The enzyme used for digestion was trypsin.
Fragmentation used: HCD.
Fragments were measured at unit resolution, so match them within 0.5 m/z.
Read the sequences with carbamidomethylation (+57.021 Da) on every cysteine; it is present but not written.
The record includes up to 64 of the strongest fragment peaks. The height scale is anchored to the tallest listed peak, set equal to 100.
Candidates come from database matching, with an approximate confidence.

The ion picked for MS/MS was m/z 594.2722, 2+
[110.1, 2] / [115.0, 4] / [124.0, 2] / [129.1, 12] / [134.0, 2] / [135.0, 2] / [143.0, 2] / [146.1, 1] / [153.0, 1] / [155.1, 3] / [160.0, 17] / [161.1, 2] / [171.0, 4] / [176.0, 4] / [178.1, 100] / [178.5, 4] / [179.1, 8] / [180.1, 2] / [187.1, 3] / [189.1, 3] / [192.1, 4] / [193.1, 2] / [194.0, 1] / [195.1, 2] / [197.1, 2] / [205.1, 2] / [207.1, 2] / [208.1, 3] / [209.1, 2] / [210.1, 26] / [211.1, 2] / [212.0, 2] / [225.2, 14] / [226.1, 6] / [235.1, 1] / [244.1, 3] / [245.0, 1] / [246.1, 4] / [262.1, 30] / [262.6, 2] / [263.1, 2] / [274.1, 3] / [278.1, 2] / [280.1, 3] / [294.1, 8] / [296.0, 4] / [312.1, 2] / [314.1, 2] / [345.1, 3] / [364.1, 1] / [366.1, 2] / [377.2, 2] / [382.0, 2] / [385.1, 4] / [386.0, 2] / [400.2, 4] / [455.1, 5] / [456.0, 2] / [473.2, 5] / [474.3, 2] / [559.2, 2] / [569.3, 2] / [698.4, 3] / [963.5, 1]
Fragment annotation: 134.0 y1; 262.1 y2; 377.2 y3; 225.2 b2; 385.1 b3; 569.3 b5; 698.4 b6; 244.1 y2-18; 207.1 b2-18; 197.1 a2; 110.1 imm. H
Best candidate: SHCIAEIDKD (almost certain)
Precursor error: +0.8 ppm
Intensity explained: 19%
Bond coverage: 7 of 9
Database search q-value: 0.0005
Measured neutral mass: 1186.530 Da
Specificity: one end was not made by the enzyme
Residues whose order the peaks leave open: S1-H2, I4-A5